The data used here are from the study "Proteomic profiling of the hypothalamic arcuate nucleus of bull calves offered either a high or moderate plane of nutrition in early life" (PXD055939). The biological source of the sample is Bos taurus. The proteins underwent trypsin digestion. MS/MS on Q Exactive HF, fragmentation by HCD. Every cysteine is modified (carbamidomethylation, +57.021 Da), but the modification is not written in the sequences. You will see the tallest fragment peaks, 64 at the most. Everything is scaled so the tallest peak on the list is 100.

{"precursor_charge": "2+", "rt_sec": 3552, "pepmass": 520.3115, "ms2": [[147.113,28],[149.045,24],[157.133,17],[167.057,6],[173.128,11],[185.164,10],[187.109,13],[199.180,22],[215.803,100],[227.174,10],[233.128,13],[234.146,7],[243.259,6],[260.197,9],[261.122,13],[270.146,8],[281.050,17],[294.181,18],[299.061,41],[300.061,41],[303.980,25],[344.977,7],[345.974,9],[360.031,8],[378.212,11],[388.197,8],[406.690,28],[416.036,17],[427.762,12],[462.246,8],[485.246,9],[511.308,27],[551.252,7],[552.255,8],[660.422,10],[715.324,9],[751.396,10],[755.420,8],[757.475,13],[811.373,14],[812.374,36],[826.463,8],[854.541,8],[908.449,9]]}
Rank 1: QGPPSLLLSK [90%]
Elemental formula: C47H82N12O14; Precursor mass error: +1.1 ppm; Explained intensity: 13%; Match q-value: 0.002; Source protein: Family with sequence similarity 91 member A1 (FAM91A1, A0AAA9TVP9); Taxon: Bos taurus; Precursor neutral mass: 1038.608 Da
Matched peaks: y1 +K 147.11 | y2 +S 234.15 | y6 660.42 | y7 +P 757.48 | y8 +P 854.54 | parent-H2O 2+ 511.31